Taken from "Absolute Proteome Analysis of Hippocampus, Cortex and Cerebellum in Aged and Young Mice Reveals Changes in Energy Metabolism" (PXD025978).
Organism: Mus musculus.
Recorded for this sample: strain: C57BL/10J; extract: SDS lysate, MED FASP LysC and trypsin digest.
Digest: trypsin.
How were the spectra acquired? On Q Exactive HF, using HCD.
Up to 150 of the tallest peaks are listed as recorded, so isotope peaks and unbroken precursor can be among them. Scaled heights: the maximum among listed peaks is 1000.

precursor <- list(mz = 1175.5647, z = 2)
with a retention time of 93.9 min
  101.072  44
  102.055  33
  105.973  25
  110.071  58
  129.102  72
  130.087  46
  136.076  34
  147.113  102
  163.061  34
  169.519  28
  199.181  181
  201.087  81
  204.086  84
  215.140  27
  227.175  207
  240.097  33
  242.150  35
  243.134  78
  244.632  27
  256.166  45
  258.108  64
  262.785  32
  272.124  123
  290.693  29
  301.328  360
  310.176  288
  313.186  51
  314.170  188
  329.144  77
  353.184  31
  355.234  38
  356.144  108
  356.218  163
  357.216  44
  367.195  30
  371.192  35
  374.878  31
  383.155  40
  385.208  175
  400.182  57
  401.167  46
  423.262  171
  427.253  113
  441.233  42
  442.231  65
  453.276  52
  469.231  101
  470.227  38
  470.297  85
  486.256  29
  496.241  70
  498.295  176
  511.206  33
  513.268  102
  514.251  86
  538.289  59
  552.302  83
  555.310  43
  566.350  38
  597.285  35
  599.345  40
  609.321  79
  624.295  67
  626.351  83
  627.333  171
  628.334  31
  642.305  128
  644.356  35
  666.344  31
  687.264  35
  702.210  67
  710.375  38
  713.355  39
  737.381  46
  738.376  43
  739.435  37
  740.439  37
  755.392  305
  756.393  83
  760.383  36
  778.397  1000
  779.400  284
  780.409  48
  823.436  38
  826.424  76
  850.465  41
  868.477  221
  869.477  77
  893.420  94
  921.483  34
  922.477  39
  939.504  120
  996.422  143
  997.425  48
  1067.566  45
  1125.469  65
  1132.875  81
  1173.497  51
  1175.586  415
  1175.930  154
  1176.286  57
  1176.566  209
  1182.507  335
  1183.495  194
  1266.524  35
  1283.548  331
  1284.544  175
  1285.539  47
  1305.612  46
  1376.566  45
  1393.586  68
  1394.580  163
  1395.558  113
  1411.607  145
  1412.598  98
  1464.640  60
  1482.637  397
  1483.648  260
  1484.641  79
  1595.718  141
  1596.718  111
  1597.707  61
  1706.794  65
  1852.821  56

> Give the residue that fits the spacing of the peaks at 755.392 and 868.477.
They sit 113.085 apart, and that matches leucine or isoleucine (L/I) (residue mass 113.084).

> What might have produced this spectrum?
LLEAAEQLAQTGECDPEEIYK - very strong

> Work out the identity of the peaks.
[(147.113, "y1+"), (310.176, "y2+"), (423.262, "y3+"), (552.302, "y4+"), (778.397, "y6+"), (893.420, "y7+"), (996.422, "y8+"), (1125.469, "y9+"), (1182.507, "y10+"), (1283.548, "y11+"), (1411.607, "y12+"), (1482.637, "y13+"), (1595.718, "y14+"), (1852.821, "y16+"), (227.175, "b2+"), (356.218, "b3+"), (427.253, "b4+"), (498.295, "b5+"), (627.333, "b6+"), (755.392, "b7+"), (868.477, "b8+"), (939.504, "b9+"), (1067.566, "b10+"), (129.102, "y1-H2O+"), (130.087, "y1-NH3+"), (760.383, "y6-H2O+"), (1266.524, "y11-NH3+"), (1393.586, "y12-H2O+"), (1394.580, "y12-NH3+"), (1464.640, "y13-H2O+"), (609.321, "b6-H2O+"), (737.381, "b7-H2O+"), (738.376, "b7-NH3+"), (850.465, "b8-H2O+"), (922.477, "b9-NH3+"), (199.181, "a2+"), (470.297, "a5+"), (201.087, "internal EA"), (215.140, "internal LE-CO"), (240.097, "internal EQ-H2O"), (242.150, "internal QL"), (243.134, "internal LE"), (258.108, "internal EQ"), (272.124, "internal EAA"), (313.186, "internal QLA"), (314.170, "internal LEA"), (329.144, "internal AEQ"), (353.184, "internal EQL-H2O"), (356.144, "internal PEE"), (371.192, "internal EQL"), (385.208, "internal LEAA"), (400.182, "internal AAEQ"), (401.167, "internal EAAE"), (442.231, "internal AEQL"), (469.231, "internal PEEI"), (101.072, "immonium Q"), (102.055, "immonium E"), (136.076, "immonium Y"), (628.334, "b6+ isotope"), (756.393, "b7+ isotope"), (779.400, "y6+ isotope"), (780.409, "y6+ 2nd isotope"), (869.477, "b8+ isotope"), (997.425, "y8+ isotope"), (1284.544, "y11+ isotope"), (1285.539, "y11+ 2nd isotope"), (1412.598, "y12+ isotope"), (1483.648, "y13+ isotope"), (1484.641, "y13+ 2nd isotope"), (1596.718, "y14+ isotope")]

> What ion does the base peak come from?
The peak at m/z 778.397 is the ion y6+, which here means the last 6 residues (PEEIYK), charge 1+.

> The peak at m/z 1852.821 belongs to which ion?
Ion y16+ is the peak at m/z 1852.821: the last 16 residues (EQLAQTGECDPEEIYK), charge 1+.